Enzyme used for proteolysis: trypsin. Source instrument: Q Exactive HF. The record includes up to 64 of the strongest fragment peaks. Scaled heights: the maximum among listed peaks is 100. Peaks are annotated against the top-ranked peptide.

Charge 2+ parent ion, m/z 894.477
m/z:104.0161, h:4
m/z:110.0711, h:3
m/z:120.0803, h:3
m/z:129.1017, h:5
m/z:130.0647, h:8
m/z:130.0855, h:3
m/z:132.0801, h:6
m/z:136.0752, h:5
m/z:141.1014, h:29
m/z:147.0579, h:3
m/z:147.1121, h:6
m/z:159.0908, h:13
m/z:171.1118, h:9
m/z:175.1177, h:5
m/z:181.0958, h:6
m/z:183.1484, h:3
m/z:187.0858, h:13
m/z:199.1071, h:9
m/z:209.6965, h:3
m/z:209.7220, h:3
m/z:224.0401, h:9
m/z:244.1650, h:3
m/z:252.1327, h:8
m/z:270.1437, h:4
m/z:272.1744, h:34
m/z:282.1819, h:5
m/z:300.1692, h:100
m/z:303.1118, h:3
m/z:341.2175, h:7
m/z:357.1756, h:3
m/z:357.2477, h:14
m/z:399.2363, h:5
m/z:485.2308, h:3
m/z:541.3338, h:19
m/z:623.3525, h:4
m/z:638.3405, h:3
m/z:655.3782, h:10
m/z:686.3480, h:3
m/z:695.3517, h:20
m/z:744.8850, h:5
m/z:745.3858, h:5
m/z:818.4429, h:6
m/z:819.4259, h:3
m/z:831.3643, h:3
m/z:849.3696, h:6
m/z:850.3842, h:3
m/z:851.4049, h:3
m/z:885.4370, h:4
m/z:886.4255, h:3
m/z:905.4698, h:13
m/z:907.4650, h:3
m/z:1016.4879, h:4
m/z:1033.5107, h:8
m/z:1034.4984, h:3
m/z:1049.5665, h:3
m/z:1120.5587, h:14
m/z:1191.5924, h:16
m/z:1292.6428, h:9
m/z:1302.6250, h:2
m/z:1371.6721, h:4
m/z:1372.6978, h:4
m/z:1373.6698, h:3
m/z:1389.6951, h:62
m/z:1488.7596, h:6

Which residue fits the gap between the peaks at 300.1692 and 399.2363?
The peaks are 99.0671 apart, matching valine (V) with residue mass 99.0684.

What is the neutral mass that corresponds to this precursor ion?
M = (m/z − 1.00728) × 2 = 1786.939 Da.

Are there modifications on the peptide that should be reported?
No reportable modification.

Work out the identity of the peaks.
147.1121 -> y1, 357.2477 -> y3, 541.3338 -> y5, 655.3782 -> y6, 818.4429 -> y7, 905.4698 -> y8, 1120.5587 -> y10, 1191.5924 -> y11, 1292.6428 -> y12, 1389.6951 -> y13, 695.3517 -> y13²⁺, 1488.7596 -> y14, 744.8850 -> y14²⁺, 300.1692 -> b2, 399.2363 -> b3, 129.1017 -> y1-H2O, 130.0855 -> y1-NH3, 1371.6721 -> y13-H2O, 686.3480 -> y13-H2O²⁺, 272.1744 -> a2, 171.1118 -> int PT-CO, 181.0958 -> int PT-H2O, 199.1071 -> int PT, 252.1327 -> int PTA-H2O, 270.1437 -> int PTA, 357.1756 -> int PTAS, 485.2308 -> int PTASQ, 136.0752 -> Y immonium, 159.0908 -> W immonium, 745.3858 -> y14²⁺ M+1

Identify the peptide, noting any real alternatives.
LWVPTASQSYNPSPLK - 90%

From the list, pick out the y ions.
y1, y3, y5, y6, y7, y8, y10, y11, y12, y13 and y14.

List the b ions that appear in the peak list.
b2 and b3.

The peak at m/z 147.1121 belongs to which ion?
That peak, m/z 147.1121, is y1: the last residue (K), charge 1+.

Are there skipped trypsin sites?
Zero missed sites.